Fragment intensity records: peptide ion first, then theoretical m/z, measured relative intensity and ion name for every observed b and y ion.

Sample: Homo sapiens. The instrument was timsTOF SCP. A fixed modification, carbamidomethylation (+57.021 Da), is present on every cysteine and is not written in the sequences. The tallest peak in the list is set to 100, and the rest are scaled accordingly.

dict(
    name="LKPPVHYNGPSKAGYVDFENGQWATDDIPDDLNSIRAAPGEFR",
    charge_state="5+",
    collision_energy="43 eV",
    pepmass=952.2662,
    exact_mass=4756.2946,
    mz=[322.187, 535.360, 552.301, 552.303, 605.304, 609.323, 659.867, 665.865, 676.341, 723.378, 723.896, 747.378, 780.892, 829.418, 835.482, 854.962, 885.960, 903.480, 943.474, 1000.987, 1051.511, 1087.030, 1136.063, 1200.093],
    i=[37, 11, 73, 34, 40, 33, 34, 48, 24, 66, 19, 26, 41, 100, 32, 45, 40, 49, 35, 22, 46, 71, 23, 28],
    ann=["y2", "b5", "y10++", "b10++", "y5", "y11++", "b12++", "y12++", "y6", "y13++", "b14++", "y7", "y14++", "y15++", "b7", "b16++", "y16++", "y8", "y17++", "y18++", "y19++", "y20++", "b21++", "b22++"]
)

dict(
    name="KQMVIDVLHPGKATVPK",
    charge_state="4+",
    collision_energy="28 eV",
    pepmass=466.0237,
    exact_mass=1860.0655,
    mz=[244.139, 244.166, 257.161, 343.234, 388.201, 399.248, 444.282, 467.777, 487.270, 515.319, 524.319, 581.326, 600.354, 609.837, 631.367, 643.414, 700.435, 709.403, 715.381, 797.488, 814.449, 927.533, 934.547],
    i=[40, 97, 53, 69, 54, 69, 57, 54, 61, 63, 45, 60, 18, 28, 10, 100, 63, 30, 37, 31, 38, 33, 48],
    ann=["b4++", "y2", "b2", "y3", "b3", "y8++", "y4", "y9++", "b4", "y5", "y10++", "b10++", "b5", "b11++", "y12++", "y6", "y7", "b13++", "b6", "y8", "b7", "b8", "y9"]
)

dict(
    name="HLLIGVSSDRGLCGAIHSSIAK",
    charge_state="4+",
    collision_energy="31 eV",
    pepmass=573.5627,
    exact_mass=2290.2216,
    mz=[218.150, 251.150, 321.682, 360.724, 364.234, 413.743, 418.266, 477.318, 505.298, 534.340, 607.322, 624.857, 642.357, 685.372, 768.901, 786.402, 825.443, 826.478, 829.918, 907.963, 964.505],
    i=[60, 52, 100, 88, 91, 65, 68, 41, 72, 66, 67, 50, 56, 55, 63, 39, 42, 7, 32, 58, 50],
    ann=["y2", "b2", "y6++", "b7++", "b3", "y8++", "y4", "b4", "y5", "b5", "y12++", "b12++", "y6", "y13++", "b15++", "y15++", "b16++", "y8", "y16++", "y18++", "y19++"]
)

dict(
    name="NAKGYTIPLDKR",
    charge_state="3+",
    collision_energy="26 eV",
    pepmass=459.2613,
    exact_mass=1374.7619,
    mz=[303.214, 314.182, 314.692, 371.204, 371.235, 418.241, 531.325, 534.267, 628.378, 635.315, 741.462, 748.399],
    i=[60, 8, 47, 34, 21, 46, 25, 22, 100, 58, 28, 29],
    ann=["y2", "b3", "y5++", "b4", "y6++", "y3", "y4", "b5", "y5", "b6", "y6", "b7"]
)

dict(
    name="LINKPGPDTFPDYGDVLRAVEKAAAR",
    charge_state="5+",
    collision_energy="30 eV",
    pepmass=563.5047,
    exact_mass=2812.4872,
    mz=[317.193, 388.230, 408.240, 418.237, 486.291, 516.325, 542.833, 566.366, 592.367, 648.335, 649.881, 678.391, 744.436, 759.923, 815.473, 817.436, 865.963, 939.497],
    i=[40, 39, 60, 10, 81, 52, 59, 20, 70, 81, 52, 68, 61, 66, 10, 100, 60, 60],
    ann=["y3", "y4", "y8++", "b8++", "y9++", "y5", "y10++", "b5", "y11++", "b12++", "y12++", "y13++", "y7", "y14++", "y8", "y15++", "y16++", "y17++"]
)

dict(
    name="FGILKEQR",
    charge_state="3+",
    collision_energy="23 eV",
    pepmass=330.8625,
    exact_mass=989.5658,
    mz=[303.178, 318.181, 422.256, 431.265, 432.220, 560.315, 673.399],
    i=[63, 32, 56, 12, 75, 68, 100],
    ann=["y2", "b3", "y7++", "b4", "y3", "y4", "y5"]
)

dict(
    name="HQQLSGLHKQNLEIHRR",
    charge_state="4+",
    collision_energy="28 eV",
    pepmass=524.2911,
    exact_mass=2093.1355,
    mz=[234.643, 266.125, 291.185, 394.183, 412.248, 451.236, 468.279, 469.270, 507.267, 515.283, 533.299, 579.312, 597.347, 636.334, 651.321, 665.876, 710.406, 722.418, 750.929, 764.405, 794.445, 901.464],
    i=[31, 17, 73, 100, 55, 42, 19, 27, 49, 28, 53, 28, 86, 32, 28, 38, 12, 40, 25, 26, 41, 24],
    ann=["y3++", "b2", "y4++", "b3", "y6++", "b8++", "y3", "y7++", "b4", "b9++", "y8++", "b10++", "y9++", "b11++", "b6", "y10++", "y5", "y11++", "y12++", "b7", "y13++", "b8"]
)

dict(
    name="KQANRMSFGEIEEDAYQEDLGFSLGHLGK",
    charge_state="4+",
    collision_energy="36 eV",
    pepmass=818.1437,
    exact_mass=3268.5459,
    mz=[257.161, 317.218, 356.211, 408.711, 429.745, 454.277, 458.256, 511.299, 514.798, 572.311, 575.277, 598.342, 624.383, 631.819, 636.833, 696.340, 700.862, 711.415, 729.382, 760.862, 782.394, 817.912, 818.375, 853.894, 858.483, 875.426, 915.505, 935.425, 939.947, 963.483, 999.455, 1004.468, 1020.504, 1028.589, 1063.976, 1121.490, 1143.616, 1149.547, 1272.658, 1520.716],
    i=[49, 45, 50, 100, 80, 54, 38, 60, 62, 44, 59, 52, 39, 58, 50, 87, 55, 53, 58, 77, 58, 80, 61, 47, 58, 36, 60, 71, 54, 8, 44, 36, 56, 32, 24, 44, 18, 22, 39, 8],
    ann=["b2", "y3", "y7++", "b7++", "y8++", "y4", "y9++", "y5", "y10++", "y11++", "b10++", "b5", "y6", "b11++", "y12++", "b12++", "y13++", "y7", "b6", "b13++", "y14++", "y15++", "b14++", "b15++", "y8", "y16++", "y9", "b16++", "y17++", "b8", "b17++", "y18++", "b9", "y10", "b18++", "b19++", "y11", "b10", "y12", "b13"]
)

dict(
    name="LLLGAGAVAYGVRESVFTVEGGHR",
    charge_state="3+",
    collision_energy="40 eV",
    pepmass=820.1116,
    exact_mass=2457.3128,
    mz=[227.175, 312.178, 340.259, 369.199, 378.193, 397.281, 426.221, 451.728, 468.318, 525.340, 555.263, 596.377, 687.350, 755.379, 765.395, 766.482, 846.926, 882.445, 902.448, 931.979, 967.498, 986.567, 996.008, 1001.516, 1031.527, 1060.038, 1116.580],
    i=[75, 100, 31, 72, 48, 45, 39, 54, 38, 63, 43, 25, 41, 40, 40, 36, 15, 36, 34, 48, 8, 20, 33, 20, 26, 45, 48],
    ann=["b2", "y2", "b3", "y3", "y7++", "b4", "y4", "y8++", "b5", "b6", "y5", "b7", "y12++", "y7", "y14++", "b9", "y15++", "y16++", "y8", "y17++", "y18++", "b11", "y19++", "y9", "y20++", "y21++", "y22++"]
)

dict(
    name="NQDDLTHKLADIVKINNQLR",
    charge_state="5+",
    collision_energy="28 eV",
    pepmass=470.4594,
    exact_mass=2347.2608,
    mz=[243.109, 288.203, 379.219, 416.262, 530.305, 606.857, 642.375, 644.347, 698.917, 757.432, 885.526, 938.560, 952.448, 984.595],
    i=[100, 69, 73, 25, 63, 53, 98, 62, 69, 35, 37, 40, 47, 72],
    ann=["b2", "y2", "y6++", "y3", "y4", "y10++", "y11++", "y5", "y12++", "y6", "y7", "y16++", "b8", "y8"]
)

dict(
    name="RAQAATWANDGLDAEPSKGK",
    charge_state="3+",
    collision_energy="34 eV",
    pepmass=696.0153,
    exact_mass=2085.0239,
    mz=[300.167, 356.204, 427.241, 428.725, 498.278, 516.314, 571.771, 599.326, 615.802, 645.357, 716.394, 721.345, 785.405, 831.421, 856.442, 944.505, 1142.534],
    i=[70, 58, 34, 74, 71, 100, 24, 81, 71, 36, 33, 22, 31, 37, 34, 61, 87],
    ann=["b6++", "b3", "b4", "b8++", "b5", "y5", "b11++", "b6", "y12++", "y6", "y7", "b14++", "b7", "y8", "b8", "y9", "b11"]
)